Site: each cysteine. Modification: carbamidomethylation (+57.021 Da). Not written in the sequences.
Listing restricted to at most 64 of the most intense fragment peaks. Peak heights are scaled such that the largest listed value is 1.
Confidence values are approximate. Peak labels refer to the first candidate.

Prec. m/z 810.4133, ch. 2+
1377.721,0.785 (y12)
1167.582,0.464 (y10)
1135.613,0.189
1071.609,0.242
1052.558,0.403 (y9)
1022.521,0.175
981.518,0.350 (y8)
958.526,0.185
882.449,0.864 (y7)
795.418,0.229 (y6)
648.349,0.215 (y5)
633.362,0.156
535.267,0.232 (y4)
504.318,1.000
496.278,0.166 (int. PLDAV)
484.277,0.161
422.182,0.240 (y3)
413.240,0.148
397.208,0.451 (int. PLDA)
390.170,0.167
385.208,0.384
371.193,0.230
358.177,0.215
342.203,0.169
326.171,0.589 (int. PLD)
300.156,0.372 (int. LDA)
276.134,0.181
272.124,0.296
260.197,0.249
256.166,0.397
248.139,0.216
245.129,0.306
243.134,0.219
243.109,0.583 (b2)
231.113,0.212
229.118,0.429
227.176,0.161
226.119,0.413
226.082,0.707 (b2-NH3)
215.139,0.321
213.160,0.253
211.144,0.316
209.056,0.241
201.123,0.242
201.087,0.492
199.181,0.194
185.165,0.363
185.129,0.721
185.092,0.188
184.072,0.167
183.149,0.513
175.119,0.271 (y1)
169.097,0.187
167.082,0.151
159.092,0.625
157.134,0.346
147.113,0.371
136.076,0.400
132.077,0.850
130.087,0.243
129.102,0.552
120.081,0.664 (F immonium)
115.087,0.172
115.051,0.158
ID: NQPLDAVSFILSCR 99%
Modified residues: only the fixed ones | Theoretical neutral mass: 1618.8137 Da | Precursor mass error: -1.0 ppm | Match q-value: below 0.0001 | Protein's organism: Aliivibrio salmonicida

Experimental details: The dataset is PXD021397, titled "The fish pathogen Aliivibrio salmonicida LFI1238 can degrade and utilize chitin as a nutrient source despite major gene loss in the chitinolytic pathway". The sample was prepared from Aliivibrio salmonicida LFI1238. Cultures in minimal medium with 1% beta-chitin harvested at mid-exponential phase; supernatant, pellet and chitin-bound fractions; BugBuster lysis, TCA precipitation, short SDS-gel cleanup, in-gel trypsin digestion, C18 ZipTip; label-free LC-MS/MS on Q Exactive. Recorded for this sample: strain: LFI1238; medium: minimal medium with 1% beta-chitin as sole carbon source; time: mid-exponential phase. enzyme=trypsin. The mass spectrometer used was Q Exactive, with HCD as the fragmentation method.